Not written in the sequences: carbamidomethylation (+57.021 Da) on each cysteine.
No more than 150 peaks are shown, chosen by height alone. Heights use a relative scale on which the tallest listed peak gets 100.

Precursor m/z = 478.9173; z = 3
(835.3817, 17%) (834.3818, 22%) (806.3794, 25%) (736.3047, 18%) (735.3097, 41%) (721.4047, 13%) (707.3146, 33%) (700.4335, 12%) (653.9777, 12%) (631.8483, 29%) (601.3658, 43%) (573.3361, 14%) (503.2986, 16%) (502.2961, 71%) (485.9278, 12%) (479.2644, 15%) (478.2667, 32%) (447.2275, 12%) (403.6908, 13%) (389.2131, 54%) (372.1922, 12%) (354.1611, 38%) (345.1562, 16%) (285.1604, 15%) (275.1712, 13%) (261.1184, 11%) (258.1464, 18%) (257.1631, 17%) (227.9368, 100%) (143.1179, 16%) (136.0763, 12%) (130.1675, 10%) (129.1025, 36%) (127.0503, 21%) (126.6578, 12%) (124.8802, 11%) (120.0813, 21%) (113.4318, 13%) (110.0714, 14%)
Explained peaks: 502.2961 is y4, 389.2131 is y3, 601.3658 is y5, 735.3097 is b7, 129.1025 is y1-H2O, 707.3146 is a7, 631.8483 is y11²⁺, 806.3794 is a8, 834.3818 is b8, 120.0813 is immonium F, 258.1464 is y2-NH3, 257.1631 is y2-H2O, 835.3817 is b8 13C, 503.2986 is y4 13C, 275.1712 is y2, 700.4335 is y6, 372.1922 is y3-NH3
Call: GDSDRGFVVINQK
Chance of being right: 0.99
Molecular formula: C61H99N19O21
Monoisotopic mass: 1433.7263 Da
Precursor error: +2.6 ppm
Share of listed intensity explained: 53%
Source protein: T-complex protein 1 subunit zeta (Cct6a, G5ASS3)
Residues: 283-295
Protein's organism: Heterocephalus glaber
Neutral mass: 1433.730 Da
Specificity: one end was not made by the enzyme
Order not fixed by the main ion series: G1-D2, S3-F7, Q12-K13

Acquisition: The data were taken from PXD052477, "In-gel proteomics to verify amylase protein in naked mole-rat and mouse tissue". Species listed for the study: Mus musculus and Heterocephalus glaber. Sample conditions: extract: in-gel tryptic digest. For digestion, trypsin was used. Note that the data were acquired on Orbitrap Exploris 480 with HCD fragmentation.